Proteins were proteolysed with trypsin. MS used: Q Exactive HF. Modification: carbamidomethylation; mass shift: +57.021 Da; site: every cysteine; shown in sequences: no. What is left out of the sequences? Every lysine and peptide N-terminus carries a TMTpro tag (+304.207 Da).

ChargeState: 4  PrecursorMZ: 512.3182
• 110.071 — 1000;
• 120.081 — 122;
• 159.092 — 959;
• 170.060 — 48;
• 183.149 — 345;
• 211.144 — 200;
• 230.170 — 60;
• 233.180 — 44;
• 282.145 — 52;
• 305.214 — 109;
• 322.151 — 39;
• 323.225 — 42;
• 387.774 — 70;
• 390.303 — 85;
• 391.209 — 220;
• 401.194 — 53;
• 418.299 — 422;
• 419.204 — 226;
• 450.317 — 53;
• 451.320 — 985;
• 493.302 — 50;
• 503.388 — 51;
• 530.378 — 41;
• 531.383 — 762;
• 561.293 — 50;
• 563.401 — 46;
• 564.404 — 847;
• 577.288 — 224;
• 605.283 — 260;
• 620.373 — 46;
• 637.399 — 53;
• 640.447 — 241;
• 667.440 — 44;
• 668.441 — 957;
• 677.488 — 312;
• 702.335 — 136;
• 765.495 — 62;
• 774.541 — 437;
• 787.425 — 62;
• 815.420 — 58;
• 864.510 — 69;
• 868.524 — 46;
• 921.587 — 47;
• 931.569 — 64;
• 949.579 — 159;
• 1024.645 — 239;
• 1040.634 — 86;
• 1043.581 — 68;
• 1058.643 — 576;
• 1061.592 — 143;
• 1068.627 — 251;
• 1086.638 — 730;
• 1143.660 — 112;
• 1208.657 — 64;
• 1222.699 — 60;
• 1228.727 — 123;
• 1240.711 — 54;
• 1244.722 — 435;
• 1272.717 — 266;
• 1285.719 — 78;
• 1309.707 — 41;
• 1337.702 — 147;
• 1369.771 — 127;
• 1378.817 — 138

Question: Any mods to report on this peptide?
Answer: None to report.

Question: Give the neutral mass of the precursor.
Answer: 2045.244 Da. Working: subtract the proton mass 1.00728 from the m/z, then multiply by 4.

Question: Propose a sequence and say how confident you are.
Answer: LLHPPSHWPLIK
Est. probability: 99%

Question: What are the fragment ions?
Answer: 110.071 -> imm(H); 159.092 -> imm(W); 183.149 -> int PL-CO; 211.144 -> int PL; 282.145 -> int PPS; 305.214 -> intact tag; 322.151 -> int PSH; 387.774 -> y4++; 390.303 -> a1; 418.299 -> b1; 419.204 -> int HPPS; 451.320 -> y1; 503.388 -> a2; 531.383 -> b2; 564.404 -> y2; 605.283 -> int PPSHW; 640.447 -> a3; 668.441 -> b3; 677.488 -> y3; 702.335 -> int PPSHWP; 765.495 -> b4; 774.541 -> y4; 921.587 -> a6; 931.569 -> b6-H2O; 949.579 -> b6; 1058.643 -> a7; 1068.627 -> b7-H2O; 1086.638 -> b7; 1244.722 -> a8; 1272.717 -> b8; 1369.771 -> b9; 1378.817 -> y9

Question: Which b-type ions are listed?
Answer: b1, b2, b3, b4, b6, b7, b8 and b9.

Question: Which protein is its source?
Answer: Catenin beta-1 (Ctnnb1, Q9WU82), residues 497 to 508.